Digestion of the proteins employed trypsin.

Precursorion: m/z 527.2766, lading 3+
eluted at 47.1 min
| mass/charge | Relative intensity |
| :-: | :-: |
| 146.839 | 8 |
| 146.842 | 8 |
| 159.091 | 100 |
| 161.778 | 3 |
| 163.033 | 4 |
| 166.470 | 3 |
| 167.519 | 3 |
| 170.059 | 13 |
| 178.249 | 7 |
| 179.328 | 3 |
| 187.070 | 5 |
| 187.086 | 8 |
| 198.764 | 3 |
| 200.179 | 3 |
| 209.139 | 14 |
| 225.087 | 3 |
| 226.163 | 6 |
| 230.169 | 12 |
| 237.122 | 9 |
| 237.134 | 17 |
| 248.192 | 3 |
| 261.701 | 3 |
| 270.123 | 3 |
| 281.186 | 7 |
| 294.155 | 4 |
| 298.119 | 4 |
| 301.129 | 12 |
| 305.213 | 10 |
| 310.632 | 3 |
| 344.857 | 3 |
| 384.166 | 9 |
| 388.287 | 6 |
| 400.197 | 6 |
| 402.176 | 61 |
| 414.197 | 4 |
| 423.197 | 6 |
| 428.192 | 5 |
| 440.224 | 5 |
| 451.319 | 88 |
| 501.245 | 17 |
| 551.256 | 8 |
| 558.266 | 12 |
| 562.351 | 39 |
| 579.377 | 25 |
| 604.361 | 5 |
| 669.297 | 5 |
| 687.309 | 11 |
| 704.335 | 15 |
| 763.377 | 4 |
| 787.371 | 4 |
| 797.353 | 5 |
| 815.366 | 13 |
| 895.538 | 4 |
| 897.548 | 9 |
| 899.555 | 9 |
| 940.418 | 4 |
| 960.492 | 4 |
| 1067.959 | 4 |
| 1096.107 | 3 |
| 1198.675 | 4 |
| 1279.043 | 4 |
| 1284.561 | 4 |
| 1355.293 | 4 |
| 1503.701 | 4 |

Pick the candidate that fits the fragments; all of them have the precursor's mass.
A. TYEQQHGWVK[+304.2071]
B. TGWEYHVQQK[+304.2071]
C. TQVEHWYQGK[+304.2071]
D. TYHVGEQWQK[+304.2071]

D fits best. Count the b and y ions that match: 2 for A, 3 for B, 2 for C and 8 for D.

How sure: 99%
Assignments: W immonium 159.091 | int(GE) 187.070 | int(HV-CO) 209.139 | y(1)++ 226.163 | a(2)+ 237.122 | int(HV) 237.134 | int(HVG) 294.155 | int(YH) 301.129 | cleaved tag 305.213 | b(3)-H2O+ 384.166 | int(YHV) 400.197 | b(3)+ 402.176 | int(VGEQ) 414.197 | int(HVGE) 423.197 | y(1)+ 451.319 | b(4)+ 501.245 | b(5)+ 558.266 | y(2)-NH3+ 562.351 | y(2)+ 579.377 | b(6)-H2O+ 669.297 | b(6)+ 687.309 | a(7)+ 787.371 | b(7)-H2O+ 797.353 | b(7)+ 815.366